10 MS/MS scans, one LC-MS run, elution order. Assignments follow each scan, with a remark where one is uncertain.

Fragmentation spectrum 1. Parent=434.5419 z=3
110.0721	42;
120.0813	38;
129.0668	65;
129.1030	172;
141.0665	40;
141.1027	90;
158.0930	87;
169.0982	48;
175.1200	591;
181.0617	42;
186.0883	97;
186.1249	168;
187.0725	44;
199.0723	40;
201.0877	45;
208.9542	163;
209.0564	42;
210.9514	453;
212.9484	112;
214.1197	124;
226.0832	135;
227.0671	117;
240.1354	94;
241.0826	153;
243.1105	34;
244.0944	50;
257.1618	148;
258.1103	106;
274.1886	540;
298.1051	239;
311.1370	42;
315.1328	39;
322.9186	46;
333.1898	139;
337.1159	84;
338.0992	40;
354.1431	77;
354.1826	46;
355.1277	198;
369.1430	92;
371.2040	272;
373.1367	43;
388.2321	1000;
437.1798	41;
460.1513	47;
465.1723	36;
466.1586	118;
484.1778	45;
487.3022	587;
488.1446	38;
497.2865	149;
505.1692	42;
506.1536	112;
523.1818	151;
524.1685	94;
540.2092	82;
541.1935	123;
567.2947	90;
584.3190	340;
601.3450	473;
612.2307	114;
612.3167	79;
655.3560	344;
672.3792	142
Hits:
1) ENQ(deam)EGAANVNVR, 95%
Modifications: deamidation on Q3
Monoisotopic mass: 1300.6008 Da
Precursor error: +2.4 ppm
Intensity explained: 62%
Cleavages seen: 8 of 11
Matched peaks: y1+ +R (175.1200), y2+ +V (274.1886), y3+ +N (388.2321), y4+ +V (487.3022), y5+ +N (601.3450), y6+ +A (672.3792), b2+ +EN (244.0944), b3+ +Q(deam) (373.1367), y1-NH3+ (158.0930), y2-NH3+ (257.1618), y3-NH3+ (371.2040), y5-NH3+ (584.3190), y6-NH3+ (655.3560), b2-H2O+ (226.0832), b2-NH3+ (227.0671), b3-H2O+ (355.1277), b5-H2O+ (541.1935), b6-H2O+ (612.2307), internal-GA (129.0668), internal-AN (186.0883), internal-NV-CO (186.1249), internal-EG (187.0725), internal-NV (214.1197), internal-EGA (258.1103)

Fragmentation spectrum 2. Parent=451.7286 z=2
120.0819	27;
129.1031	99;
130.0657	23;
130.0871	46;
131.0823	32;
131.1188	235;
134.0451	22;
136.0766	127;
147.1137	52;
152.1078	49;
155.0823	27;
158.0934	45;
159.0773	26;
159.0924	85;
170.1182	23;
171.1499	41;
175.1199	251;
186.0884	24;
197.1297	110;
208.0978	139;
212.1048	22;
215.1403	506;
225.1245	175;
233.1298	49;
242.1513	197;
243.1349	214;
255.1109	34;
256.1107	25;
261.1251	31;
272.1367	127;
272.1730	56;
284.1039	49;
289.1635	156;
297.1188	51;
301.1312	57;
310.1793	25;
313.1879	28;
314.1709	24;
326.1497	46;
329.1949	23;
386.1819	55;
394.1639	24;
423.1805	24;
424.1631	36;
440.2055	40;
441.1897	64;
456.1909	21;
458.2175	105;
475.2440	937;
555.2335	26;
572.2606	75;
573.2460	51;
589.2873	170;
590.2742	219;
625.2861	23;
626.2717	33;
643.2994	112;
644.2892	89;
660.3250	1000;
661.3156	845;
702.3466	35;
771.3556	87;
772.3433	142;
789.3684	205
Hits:
1) LQAN(deam)WNR, 98%
Modifications: deamidation on N4
Monoisotopic mass: 901.4406 Da
Precursor error: +2.2 ppm
Intensity explained: 47%
Cleavages seen: 6 of 6
Matched peaks: y1+ +R (175.1199), y2+ +N (289.1635), y3+ +W (475.2440), y4+ +N(deam) (590.2742), y5+ +A (661.3156), y6+ +Q (789.3684), b2+ +LQ (242.1513), b3+ +A (313.1879), y1-NH3+ (158.0934), y2-NH3+ (272.1367), y3-NH3+ (458.2175), y4-H2O+ (572.2606), y4-NH3+ (573.2460), y6-NH3+ (772.3433), b2-NH3+ (225.1245), internal-WN (301.1312), immonium W (159.0924)

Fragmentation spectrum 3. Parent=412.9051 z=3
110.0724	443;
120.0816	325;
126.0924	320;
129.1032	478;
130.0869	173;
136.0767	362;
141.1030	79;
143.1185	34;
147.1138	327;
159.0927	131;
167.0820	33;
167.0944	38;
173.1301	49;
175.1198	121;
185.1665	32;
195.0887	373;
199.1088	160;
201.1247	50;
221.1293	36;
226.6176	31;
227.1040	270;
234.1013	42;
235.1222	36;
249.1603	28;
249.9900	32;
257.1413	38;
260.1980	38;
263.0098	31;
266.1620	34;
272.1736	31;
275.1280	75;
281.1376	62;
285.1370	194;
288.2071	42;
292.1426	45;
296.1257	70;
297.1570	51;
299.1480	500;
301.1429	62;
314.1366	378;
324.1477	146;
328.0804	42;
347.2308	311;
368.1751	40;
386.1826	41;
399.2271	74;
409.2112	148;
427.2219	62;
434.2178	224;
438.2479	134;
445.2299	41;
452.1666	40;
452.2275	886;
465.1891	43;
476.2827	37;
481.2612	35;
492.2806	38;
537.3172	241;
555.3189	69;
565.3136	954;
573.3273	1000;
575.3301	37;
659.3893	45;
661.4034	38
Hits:
1) (ac)-HGSKLVPESLK, 75%
2) HGSK(ac)LVPESLK, 25%
The site of the modification is ambiguous.
Matched peaks, taking the likeliest candidate: y1+ +K (147.1138), y2+ +L (260.1980), y3+ +S (347.2308), y5+ +PE (573.3273), b4+ (452.2275), b4++ (226.6176), b5+ +L (565.3136), y1-H2O+ (129.1032), y1-NH3+ (130.0869), y5-H2O+ (555.3189), b4-H2O+ (434.2178), a5+ (537.3172), internal-SL-CO (173.1301), internal-PE-CO (199.1088), internal-SL (201.1247), internal-PE (227.1040), internal-PES-H2O (296.1257), internal-PES (314.1366), internal-PESL (427.2219), immonium H (110.0724)

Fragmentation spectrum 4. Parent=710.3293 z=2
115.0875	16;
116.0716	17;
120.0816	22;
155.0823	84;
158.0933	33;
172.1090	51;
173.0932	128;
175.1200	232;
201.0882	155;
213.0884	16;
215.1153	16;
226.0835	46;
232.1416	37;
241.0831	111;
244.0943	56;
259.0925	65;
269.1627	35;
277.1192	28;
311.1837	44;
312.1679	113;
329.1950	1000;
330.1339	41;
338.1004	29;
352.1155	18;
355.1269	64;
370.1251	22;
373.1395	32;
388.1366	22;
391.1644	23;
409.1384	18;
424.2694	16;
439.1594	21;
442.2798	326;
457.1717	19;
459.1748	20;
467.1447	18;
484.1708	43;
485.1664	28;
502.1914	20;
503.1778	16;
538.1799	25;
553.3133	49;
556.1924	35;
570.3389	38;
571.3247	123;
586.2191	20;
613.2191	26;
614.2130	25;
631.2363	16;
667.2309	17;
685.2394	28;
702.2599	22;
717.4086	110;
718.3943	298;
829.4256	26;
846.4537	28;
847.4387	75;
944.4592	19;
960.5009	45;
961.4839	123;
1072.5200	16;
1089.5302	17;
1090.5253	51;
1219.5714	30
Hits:
1) AEEENEFQ(deam)IPGR, 98%
Modifications: deamidation on Q8
Monoisotopic mass: 1418.6314 Da
Precursor error: +8.9 ppm
Intensity explained: 82%
Cleavages seen: 10 of 11
Matched peaks: y1+ +R (175.1200), y2+ +G (232.1416), y3+ +P (329.1950), y4+ +I (442.2798), y5+ +Q(deam) (571.3247), y6+ +F (718.3943), y7+ +E (847.4387), y8+ +N (961.4839), y9+ +E (1090.5253), y10+ +E (1219.5714), b2+ +AE (201.0882), b3+ +E (330.1339), b4+ +E (459.1748), b6+ +NE (702.2599), y1-NH3+ (158.0933), y2-NH3+ (215.1153), y3-H2O+ (311.1837), y3-NH3+ (312.1679), y4-H2O+ (424.2694), y7-H2O+ (829.4256), y8-NH3+ (944.4592), y9-H2O+ (1072.5200), b5-NH3+ (556.1924), b6-NH3+ (685.2394), a2+ (173.0932), internal-PG (155.0823), internal-EN-H2O (226.0835), internal-EE-H2O (241.0831), internal-EN (244.0943), internal-EE (259.0925), internal-EF (277.1192), internal-EEN-H2O (355.1269), internal-EEE-H2O (370.1251), internal-EEN (373.1395), internal-EEE (388.1366), internal-NEF (391.1644), immonium F (120.0816)

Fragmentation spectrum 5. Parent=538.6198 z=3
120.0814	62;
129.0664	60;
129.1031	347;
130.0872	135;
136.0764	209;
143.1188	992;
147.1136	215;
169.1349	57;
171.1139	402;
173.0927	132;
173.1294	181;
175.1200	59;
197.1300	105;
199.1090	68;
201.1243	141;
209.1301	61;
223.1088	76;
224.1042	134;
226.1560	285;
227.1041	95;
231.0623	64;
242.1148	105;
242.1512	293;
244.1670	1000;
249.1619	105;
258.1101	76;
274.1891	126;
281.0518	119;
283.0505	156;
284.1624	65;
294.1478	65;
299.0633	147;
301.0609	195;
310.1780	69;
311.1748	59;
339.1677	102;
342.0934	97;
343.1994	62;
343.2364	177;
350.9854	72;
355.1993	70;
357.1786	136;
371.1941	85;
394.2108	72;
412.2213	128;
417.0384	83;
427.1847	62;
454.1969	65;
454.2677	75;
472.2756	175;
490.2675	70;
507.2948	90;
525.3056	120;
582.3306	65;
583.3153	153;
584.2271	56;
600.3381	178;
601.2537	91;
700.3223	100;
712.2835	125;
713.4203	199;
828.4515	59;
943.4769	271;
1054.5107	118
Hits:
1) GLATSLQN(deam)DLQEVPK, 98%
Modifications: deamidation on N8
Monoisotopic mass: 1612.8308 Da
Precursor error: +4.2 ppm
Intensity explained: 67%
Cleavages seen: 11 of 14
Matched peaks: y1+ +K (147.1136), y2+ +P (244.1670), y3+ +V (343.2364), y4+ +E (472.2756), y5+ +Q (600.3381), y6+ +L (713.4203), y7+ +D (828.4515), y8+ +N(deam) (943.4769), b2+ +GL (171.1139), b3+ +A (242.1512), b4+ +T (343.1994), y1-H2O+ (129.1031), y1-NH3+ (130.0872), y2-H2O+ (226.1560), y4-H2O+ (454.2677), y5-H2O+ (582.3306), y5-NH3+ (583.3153), y9-NH3+ (1054.5107), b5-H2O+ (412.2213), b6-H2O+ (525.3056), a2+ (143.1188), internal-VP-CO (169.1349), internal-AT (173.0927), internal-SL-CO (173.1294), internal-VP (197.1300), internal-SL (201.1243), internal-N(deam)D (231.0623), internal-QE (258.1101), internal-LQN(deam) (357.1786), internal-LQE (371.1941)

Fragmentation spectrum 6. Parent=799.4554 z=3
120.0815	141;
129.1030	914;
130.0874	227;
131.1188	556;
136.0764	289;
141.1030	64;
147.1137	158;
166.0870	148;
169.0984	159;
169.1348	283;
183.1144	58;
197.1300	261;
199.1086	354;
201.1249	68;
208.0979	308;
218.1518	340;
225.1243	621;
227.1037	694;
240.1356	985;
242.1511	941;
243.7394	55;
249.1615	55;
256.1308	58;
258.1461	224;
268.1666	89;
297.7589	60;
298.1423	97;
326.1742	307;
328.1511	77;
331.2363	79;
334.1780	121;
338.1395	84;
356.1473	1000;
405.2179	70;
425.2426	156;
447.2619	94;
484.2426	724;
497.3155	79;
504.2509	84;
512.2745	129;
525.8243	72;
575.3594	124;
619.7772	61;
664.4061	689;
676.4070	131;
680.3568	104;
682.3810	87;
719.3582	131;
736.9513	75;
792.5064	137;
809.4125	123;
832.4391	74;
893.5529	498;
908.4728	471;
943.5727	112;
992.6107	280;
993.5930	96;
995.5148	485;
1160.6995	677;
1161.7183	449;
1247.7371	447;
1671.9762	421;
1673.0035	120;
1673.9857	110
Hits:
1) IQPEEKPVEVSPAVTKGLYIAK, 99%
Modifications: none
Monoisotopic mass: 2395.3363 Da
Precursor error: +3.4 ppm
Intensity explained: 55%
Cleavages seen: 11 of 21
Matched peaks: y1+ +K (147.1137), y2+ +A (218.1518), y3+ +I (331.2363), y6+ +GLY (664.4061), y7+ +K (792.5064), y8+ +T (893.5529), y9+ +V (992.6107), y11+ +PA (1160.6995), y12+ +S (1247.7371), y16+ (1671.9762), b2+ +IQ (242.1511), y1-H2O+ (129.1030), y1-NH3+ (130.0874), y2-NH3+ (201.1249), b2-NH3+ (225.1243), internal-SPA (256.1308), internal-PAV (268.1666), internal-PVE (326.1742), internal-GLY (334.1780), internal-PEE (356.1473), internal-PVEV (425.2426), internal-GLYI (447.2619), internal-PEEK (484.2426), internal-PVEVS (512.2745), immonium Y (136.0764)

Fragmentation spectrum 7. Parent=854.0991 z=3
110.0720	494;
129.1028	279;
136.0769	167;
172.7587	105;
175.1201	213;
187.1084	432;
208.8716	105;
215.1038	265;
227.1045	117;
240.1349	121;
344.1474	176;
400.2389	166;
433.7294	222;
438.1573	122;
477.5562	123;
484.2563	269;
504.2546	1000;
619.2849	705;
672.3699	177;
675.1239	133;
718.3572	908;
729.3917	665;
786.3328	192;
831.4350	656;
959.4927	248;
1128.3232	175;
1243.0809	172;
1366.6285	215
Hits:
1) (ac)-KTATQTGHTLLEDYQIVDNSQR, 90%
Modifications: acetylation on the N-terminus
Monoisotopic mass: 2559.2565 Da
Precursor error: +7.4 ppm
Intensity explained: 62%
Cleavages seen: 7 of 21
Matched peaks: y1+ +R (175.1201), y4+ +NSQ (504.2546), y5+ +D (619.2849), y6+ +V (718.3572), y7+ +I (831.4350), y8+ +Q (959.4927), y11+ +EDY (1366.6285), internal-VD-CO (187.1084), internal-VD (215.1038), immonium H (110.0720), immonium Y (136.0769)

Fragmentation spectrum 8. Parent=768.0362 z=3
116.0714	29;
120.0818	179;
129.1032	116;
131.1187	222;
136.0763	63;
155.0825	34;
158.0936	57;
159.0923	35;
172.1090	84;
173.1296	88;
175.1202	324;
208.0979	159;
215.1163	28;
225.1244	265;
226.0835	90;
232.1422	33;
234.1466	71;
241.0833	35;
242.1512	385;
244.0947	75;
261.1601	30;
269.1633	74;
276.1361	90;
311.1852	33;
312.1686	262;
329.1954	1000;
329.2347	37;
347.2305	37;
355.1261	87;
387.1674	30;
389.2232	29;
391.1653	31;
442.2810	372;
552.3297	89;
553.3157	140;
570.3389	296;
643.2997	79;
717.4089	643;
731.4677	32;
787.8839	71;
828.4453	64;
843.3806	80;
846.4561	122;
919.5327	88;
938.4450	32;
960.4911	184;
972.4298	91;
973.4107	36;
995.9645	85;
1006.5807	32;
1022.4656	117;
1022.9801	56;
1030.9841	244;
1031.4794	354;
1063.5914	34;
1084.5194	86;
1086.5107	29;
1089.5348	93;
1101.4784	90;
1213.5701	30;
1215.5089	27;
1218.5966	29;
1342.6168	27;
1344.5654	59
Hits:
1) LQANWN(deam)RAEEENEFQIPGR, 90%
2) LQAN(deam)WNRAEEENEFQIPGR, 10%
The site of the modification is ambiguous.
Modifications: deamidation on N6
Monoisotopic mass: 2301.0774 Da
Precursor error: +4.1 ppm
Intensity explained: 74%
Cleavages seen: 13 of 18
Matched peaks, taking the likeliest candidate: y1+ +R (175.1202), y2+ +G (232.1422), y3+ +P (329.1954), y4+ +I (442.2810), y5+ +Q (570.3389), y6+ +F (717.4089), y7+ +E (846.4561), y8+ +N (960.4911), y9+ +E (1089.5348), y10+ +E (1218.5966), y13++ +RAE (787.8839), y15++ +WN(deam) (938.4450), y17++ +AN (1030.9841), b2+ +LQ (242.1512), b9+ (1084.5194), b10+ +E (1213.5701), b11+ +E (1342.6168), y1-NH3+ (158.0936), y2-NH3+ (215.1163), y3-H2O+ (311.1852), y3-NH3+ (312.1686), y5-NH3+ (553.3157), y7-H2O+ (828.4453), y17-NH3++ (1022.4656), y18-NH3++ (1086.5107), b2-NH3+ (225.1244), internal-PG (155.0825), internal-EN-H2O (226.0835), internal-EN (244.0947), internal-FQ (276.1361), internal-FQI (389.2232), internal-NEF (391.1653), immonium F (120.0818), immonium W (159.0923), y17++ isotope (1031.4794)

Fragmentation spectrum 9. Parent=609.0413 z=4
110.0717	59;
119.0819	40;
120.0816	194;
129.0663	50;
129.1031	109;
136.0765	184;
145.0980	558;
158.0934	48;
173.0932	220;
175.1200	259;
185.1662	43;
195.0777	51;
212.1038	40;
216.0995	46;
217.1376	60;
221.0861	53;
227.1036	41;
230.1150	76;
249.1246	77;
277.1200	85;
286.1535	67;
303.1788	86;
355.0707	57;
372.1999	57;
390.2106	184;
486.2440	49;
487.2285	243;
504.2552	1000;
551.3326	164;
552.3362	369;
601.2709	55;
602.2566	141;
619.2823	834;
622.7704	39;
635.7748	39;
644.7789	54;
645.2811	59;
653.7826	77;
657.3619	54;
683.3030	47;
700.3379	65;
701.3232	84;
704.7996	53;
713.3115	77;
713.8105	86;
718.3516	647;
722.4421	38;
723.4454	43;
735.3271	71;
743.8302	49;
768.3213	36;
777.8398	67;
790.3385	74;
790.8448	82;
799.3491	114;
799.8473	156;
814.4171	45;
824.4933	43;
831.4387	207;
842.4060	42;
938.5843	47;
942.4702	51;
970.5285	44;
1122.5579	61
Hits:
1) (carb)-TATQTGHTLLEDYQIVDNSQR, 90%
Modifications: carbamylation on the N-terminus
Monoisotopic mass: 2432.1568 Da
Precursor error: -8.5 ppm
Intensity explained: 65%
Cleavages seen: 9 of 20
Matched peaks: y1+ +R (175.1200), y2+ +Q (303.1788), y3+ +S (390.2106), y4+ +N (504.2552), y5+ +D (619.2823), y6+ +V (718.3516), y7+ +I (831.4387), y9+ +YQ (1122.5579), b2+ +(carb)-TA (216.0995), y1-NH3+ (158.0934), y2-NH3+ (286.1535), y3-H2O+ (372.1999), y4-H2O+ (486.2440), y4-NH3+ (487.2285), y5-H2O+ (601.2709), y5-NH3+ (602.2566), y6-H2O+ (700.3379), y6-NH3+ (701.3232), y7-NH3+ (814.4171), y8-NH3+ (942.4702), internal-AT-CO (145.0980), internal-AT (173.0932), internal-TQ-H2O (212.1038), internal-TQ (230.1150), immonium H (110.0717), immonium Y (136.0765)

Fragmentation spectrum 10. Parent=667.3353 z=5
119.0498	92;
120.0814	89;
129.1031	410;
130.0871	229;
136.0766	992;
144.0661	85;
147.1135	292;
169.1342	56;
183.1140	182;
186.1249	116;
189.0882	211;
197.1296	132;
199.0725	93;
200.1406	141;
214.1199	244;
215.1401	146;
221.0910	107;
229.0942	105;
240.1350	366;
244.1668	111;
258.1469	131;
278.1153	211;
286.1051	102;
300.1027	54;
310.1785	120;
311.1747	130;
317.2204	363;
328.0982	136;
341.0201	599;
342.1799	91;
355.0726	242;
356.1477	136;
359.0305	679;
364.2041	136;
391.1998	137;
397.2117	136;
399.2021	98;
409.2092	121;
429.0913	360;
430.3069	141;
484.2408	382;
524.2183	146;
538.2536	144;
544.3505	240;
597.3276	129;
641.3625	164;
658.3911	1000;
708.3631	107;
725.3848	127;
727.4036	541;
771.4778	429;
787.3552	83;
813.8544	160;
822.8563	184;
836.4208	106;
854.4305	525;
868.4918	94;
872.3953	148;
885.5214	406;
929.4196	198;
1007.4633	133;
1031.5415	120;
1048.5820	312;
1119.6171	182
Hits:
1) YGYNAGEATHHAVDSAVNVGVTAYNINNIGIK, 90%
Modifications: none
Monoisotopic mass: 3331.6222 Da
Precursor error: +5.4 ppm
Intensity explained: 54%
Cleavages seen: 14 of 31
Matched peaks: y1+ +K (147.1135), y3+ +GI (317.2204), y4+ +I (430.3069), y5+ +N (544.3505), y6+ +N (658.3911), y7+ +I (771.4778), y8+ +N (885.5214), y9+ +Y (1048.5820), y10+ +A (1119.6171), b2+ +YG (221.0910), b16++ (822.8563), b17++ +V (872.3953), b18++ +N (929.4196), b20++ +VG (1007.4633), y1-H2O+ (129.1031), y1-NH3+ (130.0871), y6-NH3+ (641.3625), y8-NH3+ (868.4918), b10-NH3++ (524.2183), b16-H2O++ (813.8544), internal-VN-CO (186.1249), internal-VN (214.1199), internal-NN (229.0942), internal-SAV-H2O (240.1350), internal-SAV (258.1469), internal-YN (278.1153), internal-NIN (342.1799), internal-YNI (391.1998), internal-NNIG (399.2021), immonium Y (136.0766)

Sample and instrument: This sample is of Homo sapiens origin. Proteins were cut into peptides with trypsin. Fragmented using HCD.